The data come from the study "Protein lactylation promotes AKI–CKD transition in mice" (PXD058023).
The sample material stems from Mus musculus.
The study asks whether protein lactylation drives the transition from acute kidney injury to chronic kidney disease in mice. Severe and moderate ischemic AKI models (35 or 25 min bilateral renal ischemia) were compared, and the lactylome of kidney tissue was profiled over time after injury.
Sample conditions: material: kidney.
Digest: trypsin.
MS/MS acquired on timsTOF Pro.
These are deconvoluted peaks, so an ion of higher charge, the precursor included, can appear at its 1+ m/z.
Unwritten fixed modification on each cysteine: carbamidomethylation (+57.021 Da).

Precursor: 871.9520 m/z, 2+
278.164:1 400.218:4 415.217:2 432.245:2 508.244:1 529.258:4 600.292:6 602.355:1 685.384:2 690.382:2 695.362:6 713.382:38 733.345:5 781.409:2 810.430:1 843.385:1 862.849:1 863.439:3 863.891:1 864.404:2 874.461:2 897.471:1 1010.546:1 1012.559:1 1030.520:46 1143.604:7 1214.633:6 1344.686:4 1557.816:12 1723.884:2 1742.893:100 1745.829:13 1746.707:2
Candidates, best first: {"GQK(+86.04)EALPSIWDSPTK": "highly likely, 90%"}
Modifications: hydroxyisobutyrylation on K3
Calculated monoisotopic mass: 1741.8887 Da
Precursor mass error: +0.4 ppm
Intensity explained: 87%
Cleavages seen: 9 of 14
Precursor neutral mass: 1741.889 Da
Annotation: 1742.89 is prec, 1030.52 is y9, 713.38 is b6, 1557.82 is y13, 1143.60 is y10, 695.36 is b6-H2O, 1214.63 is y11, 600.29 is b5, 733.35 is y6, 400.22 is b3, 529.26 is b4, 863.44 is prec-NH3 2+, 685.38 is a6, 432.25 is y4, 415.22 is y4-NH3, 897.47 is b8, 1010.55 is b9, 810.43 is b7